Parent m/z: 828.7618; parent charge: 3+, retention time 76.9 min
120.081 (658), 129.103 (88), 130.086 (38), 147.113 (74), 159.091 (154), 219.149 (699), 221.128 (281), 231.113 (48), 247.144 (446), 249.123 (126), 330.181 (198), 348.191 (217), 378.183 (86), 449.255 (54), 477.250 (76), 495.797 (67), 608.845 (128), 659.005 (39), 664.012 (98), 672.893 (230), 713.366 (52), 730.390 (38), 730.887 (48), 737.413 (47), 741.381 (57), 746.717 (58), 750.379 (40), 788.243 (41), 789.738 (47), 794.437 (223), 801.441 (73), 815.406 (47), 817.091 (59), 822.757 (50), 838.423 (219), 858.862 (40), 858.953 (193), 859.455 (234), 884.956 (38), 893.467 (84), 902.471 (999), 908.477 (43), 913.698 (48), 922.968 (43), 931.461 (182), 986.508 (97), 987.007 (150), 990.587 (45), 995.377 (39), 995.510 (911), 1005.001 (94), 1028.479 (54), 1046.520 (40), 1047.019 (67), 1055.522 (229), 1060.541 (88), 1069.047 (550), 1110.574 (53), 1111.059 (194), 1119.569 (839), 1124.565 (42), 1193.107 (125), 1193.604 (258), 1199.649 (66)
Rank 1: VFTFWSENEKPEVRRFGVEK
Posterior probability: 99%
Molecular formula: C115H170N30O32
Monoisotopic mass: 2483.2597 Da
Source protein: Sequestosome-1-like isoform X1 (LOC113496361, A0A7E5VT66)
Organism: Trichoplusia ni
Precursor neutral mass: 2483.264 Da
Order taken from the database: P11-E12, V13-G17, V18-E19
Fragment annotation: 902.47 (y15²⁺) | 995.51 (y16²⁺) | 1119.57 (y18²⁺) | 219.15 (a2) | 120.08 (imm. F) | 1069.05 (y17²⁺) | 247.14 (b2) | 221.13 (int(FT-CO)) | 1193.60 (y19²⁺ isotope) | 859.46 (y14²⁺ isotope) | 672.89 (y11²⁺) | 1055.52 (b17²⁺) | 794.44 (y13²⁺) | 348.19 (b3) | 330.18 (b3-H2O) | 1111.06 (y18-NH3²⁺) | 858.95 (y14²⁺) | 159.09 (imm. W) | 987.01 (y16-NH3²⁺) | 608.85 (y10²⁺) | 249.12 (int(FT)) | 1193.11 (y19²⁺) | 986.51 (y16-H2O²⁺) | 1060.54 (y17-NH3²⁺) | 129.10 (y1-H2O) | 893.47 (y15-H2O²⁺) | 477.25 (b4-H2O) | 147.11 (y1) | 495.80 (y8²⁺) | 1047.02 (b17-NH3²⁺) | 1199.65 (y10-NH3) | 746.72 (y18³⁺) | 1110.57 (y18-H2O²⁺) | 822.76 (precursor-H2O³⁺) | 231.11 (int(FT-H2O)) | 737.41 (y12²⁺) | 990.59 (y8) | 1046.52 (b17-H2O²⁺) | 130.09 (y1-NH3)

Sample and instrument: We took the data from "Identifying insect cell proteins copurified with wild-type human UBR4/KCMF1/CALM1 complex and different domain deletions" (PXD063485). Sample: Trichoplusia ni. Experimental condition: strain: High Five cells; material: purified recombinant human UBR4/KCMF1/CALM1 complex with copurified insect proteins; extract: HisTrap affinity and size-exclusion purification. Protein cleavage by trypsin. Spectra were recorded on Orbitrap Exploris 480 using HCD fragmentation.